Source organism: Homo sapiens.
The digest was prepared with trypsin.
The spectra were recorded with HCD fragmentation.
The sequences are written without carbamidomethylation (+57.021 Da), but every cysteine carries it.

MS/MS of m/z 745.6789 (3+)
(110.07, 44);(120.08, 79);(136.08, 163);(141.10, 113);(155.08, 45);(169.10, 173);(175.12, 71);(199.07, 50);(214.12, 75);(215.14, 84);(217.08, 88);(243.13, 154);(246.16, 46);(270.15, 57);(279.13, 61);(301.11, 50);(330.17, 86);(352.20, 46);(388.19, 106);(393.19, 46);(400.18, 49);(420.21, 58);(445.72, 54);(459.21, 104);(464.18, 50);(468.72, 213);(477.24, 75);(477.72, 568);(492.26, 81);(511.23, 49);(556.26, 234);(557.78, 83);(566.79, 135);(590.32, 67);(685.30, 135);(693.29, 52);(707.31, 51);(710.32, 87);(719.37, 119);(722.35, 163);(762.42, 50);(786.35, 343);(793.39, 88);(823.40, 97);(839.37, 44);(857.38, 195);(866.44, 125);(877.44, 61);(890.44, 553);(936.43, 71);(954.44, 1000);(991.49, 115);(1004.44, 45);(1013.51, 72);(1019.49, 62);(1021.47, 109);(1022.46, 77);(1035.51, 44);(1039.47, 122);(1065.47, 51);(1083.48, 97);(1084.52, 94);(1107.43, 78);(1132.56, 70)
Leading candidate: VNGEYFLSELEPATEYM(+15.99)AR
Match confidence: high
Modified residues: oxidation on M17; Formula: C99H147N23O34S; Calculated mass: 2234.0202 Da; Precursor error: -2.4 ppm; Matched intensity: 76%; Bonds covered: 14 of 18; Organism: Homo sapiens; Measured neutral mass: 2234.015 Da; Residues the ladder does not order: V1-N2, G3-E4, Y5-F6, S8-E9
Interpreted peaks: 120.08 (imm(F)), 136.08 (imm(Y)), 141.10 (internal PA-28), 169.10 (internal PA), 175.12 (y1), 199.07 (internal SE-18), 214.12 (b2), 215.14 (internal EL-28), 217.08 (internal SE), 243.13 (internal EL), 246.16 (y2), 270.15 (internal PAT), 301.11 (internal NGE), 330.17 (internal LSE), 393.19 (y3), 400.18 (b4), 445.72 (y8-64^2), 464.18 (internal NGEY), 468.72 (y8-18^2), 477.72 (y8^2), 556.26 (y4), 685.30 (y5), 693.29 (b6-17), 710.32 (b6), 722.35 (y6-64), 786.35 (y6), 793.39 (y7-64), 823.40 (b7), 839.37 (y7-18), 857.38 (y7), 890.44 (y8-64), 936.43 (y8-18), 954.44 (y8), 1019.49 (y9-64), 1021.47 (b9-18), 1039.47 (b9), 1065.47 (y9-18), 1083.48 (y9), 1132.56 (y10-64)